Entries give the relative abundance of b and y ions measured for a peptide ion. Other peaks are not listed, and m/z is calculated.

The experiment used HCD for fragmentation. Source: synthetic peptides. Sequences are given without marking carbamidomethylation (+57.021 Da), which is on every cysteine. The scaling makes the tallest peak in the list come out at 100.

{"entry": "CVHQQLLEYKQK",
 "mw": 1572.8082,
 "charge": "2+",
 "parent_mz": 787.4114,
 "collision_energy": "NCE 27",
 "mz_array": [147.113,260.106,275.171,397.165,403.266,504.750,525.224,566.330,589.332,650.329,653.282,657.862,695.372,707.396,714.359,766.366,808.456,879.451,921.540,1008.493,1049.599,1171.556,1177.658,1299.651,1314.716,1427.710],
 "intensity_array": [4,5,29,42,18,2,21,31,2,2,18,100,20,5,45,26,17,23,16,43,22,30,25,23,19,2],
 "annotation": ["y1","b2","y2","b3","y3","b8++","b4","y4","y9++","b10++","b5","y10++","y5","y11++","b11++","b6","y6","b7","y7","b8","y8","b9","y9","b10","y10","b11"]}

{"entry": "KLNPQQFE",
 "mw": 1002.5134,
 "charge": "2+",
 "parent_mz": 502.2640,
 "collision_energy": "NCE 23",
 "mz_array": [148.060,242.186,291.174,295.129,355.203,356.229,423.187,428.737,581.341,648.299,709.399,762.342,856.468],
 "intensity_array": [39,7,6,62,22,63,11,10,26,59,100,9,39],
 "annotation": ["y1","b2","b5++","y2","b6++","b3","y3","b7++","b5","y5","b6","y6","b7"]}

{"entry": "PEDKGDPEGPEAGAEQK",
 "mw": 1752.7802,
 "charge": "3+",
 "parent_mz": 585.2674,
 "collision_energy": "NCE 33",
 "mz_array": [147.113,227.103,275.171,321.640,342.130,370.167,404.214,415.206,434.688,443.717,463.199,470.225,475.251,527.246,532.273,556.765,576.246,603.310,642.273,732.352,828.871,829.405,868.368,886.427,925.390,1015.469,1112.522],
 "intensity_array": [58,88,23,21,26,19,7,79,28,9,28,9,7,21,70,26,42,100,98,37,9,53,44,74,49,7,7],
 "annotation": ["y1","b2","y2","b6++","b3","b7++","y3","y8++","b8++","y9++","b9++","b4","y4","b5","y5","y11++","b11++","y6","b6","y7","y16++","y8","b8","y9","b9","y10","y11"]}

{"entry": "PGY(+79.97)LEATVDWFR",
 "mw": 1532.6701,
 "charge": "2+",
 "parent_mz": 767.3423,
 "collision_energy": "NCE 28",
 "mz_array": [155.081,175.119,322.187,398.111,508.267,511.195,623.294,640.238,711.275,722.362,823.410,894.447,911.391,1023.489,1026.418,1136.573,1379.603,1436.625],
 "intensity_array": [20,27,18,79,77,56,45,55,30,40,71,100,6,79,41,50,28,43],
 "annotation": ["b2","y1","y2","b3","y3","b4","y4","b5","b6","y5","y6","y7","b8","y8","b9","y9","y10","y11"]}